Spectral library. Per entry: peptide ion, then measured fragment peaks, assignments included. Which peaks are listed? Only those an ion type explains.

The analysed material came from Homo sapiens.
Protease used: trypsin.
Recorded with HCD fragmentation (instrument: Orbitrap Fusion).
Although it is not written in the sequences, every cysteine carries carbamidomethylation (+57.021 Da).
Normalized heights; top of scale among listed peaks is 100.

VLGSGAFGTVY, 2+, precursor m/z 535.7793
120.08 5.4 F immonium
136.08 41.7 Y immonium
182.08 100.0 y1
185.16 34.5 a2
213.16 16.7 b2
273.12 7.0 internal GSGA
281.15 19.0 y2
457.28 8.4 a6
467.26 6.4 b6-H2O
485.27 11.9 b6
604.35 6.1 a7
614.33 7.3 b7-H2O
632.34 8.3 b7
671.35 5.5 b8-H2O
772.40 34.0 b9-H2O
790.41 6.3 b9
871.47 5.4 b10-H2O
Reliability: near certain, 99%